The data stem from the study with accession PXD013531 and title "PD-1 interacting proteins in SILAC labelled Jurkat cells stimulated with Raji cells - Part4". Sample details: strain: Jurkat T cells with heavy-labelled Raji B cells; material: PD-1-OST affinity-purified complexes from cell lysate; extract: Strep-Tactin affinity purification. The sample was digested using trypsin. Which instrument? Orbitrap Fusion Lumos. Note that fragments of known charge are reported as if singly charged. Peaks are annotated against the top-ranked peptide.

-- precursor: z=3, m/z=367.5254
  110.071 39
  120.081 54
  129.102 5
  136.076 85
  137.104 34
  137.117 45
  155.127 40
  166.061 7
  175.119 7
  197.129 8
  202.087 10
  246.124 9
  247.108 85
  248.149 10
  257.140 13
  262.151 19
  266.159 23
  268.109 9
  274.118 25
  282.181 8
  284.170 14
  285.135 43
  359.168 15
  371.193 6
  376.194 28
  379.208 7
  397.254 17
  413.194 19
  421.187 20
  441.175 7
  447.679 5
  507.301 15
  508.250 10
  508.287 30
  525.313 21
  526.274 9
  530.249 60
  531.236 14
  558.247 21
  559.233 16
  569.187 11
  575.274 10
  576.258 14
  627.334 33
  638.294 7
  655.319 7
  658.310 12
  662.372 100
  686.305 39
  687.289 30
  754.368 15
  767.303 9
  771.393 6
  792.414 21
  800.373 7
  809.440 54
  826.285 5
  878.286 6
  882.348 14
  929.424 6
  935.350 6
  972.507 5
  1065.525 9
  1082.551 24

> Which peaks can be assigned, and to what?
110.07 = immonium H, 120.08 = immonium F, 136.08 = immonium Y, 137.12 = y1-18, 155.13 = y1, 257.14 = internal FH-28, 266.16 = y2-18, 274.12 = b2-18, 284.17 = y2, 285.14 = internal FH, 371.19 = internal QLE, 379.21 = internal HQL, 397.25 = y3, 413.19 = internal FHQ, 421.19 = b3-18, 507.30 = y4-18, 508.25 = internal HQLE, 508.29 = y4-17, 525.31 = y4, 526.27 = internal FHQL, 558.25 = b4-18, 559.23 = b4-17, 576.26 = b4, 662.37 = y5, 686.31 = b5-18, 687.29 = b5-17, 792.41 = y6-17, 800.37 = b6-17, 809.44 = y6, 929.42 = b7-17, 972.51 = y7

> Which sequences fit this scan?
QYFHQLEK(+8.01)
Assignment confidence: 99%

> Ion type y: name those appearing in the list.
y1, y2, y3, y4, y5, y6 and y7.

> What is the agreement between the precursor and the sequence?
Against the calculated m/z of 367.5253, the error is +0.2 ppm.

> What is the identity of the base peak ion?
m/z 662.372 is identified as y5, representing the last 5 residues (HQLEK), charge 1+.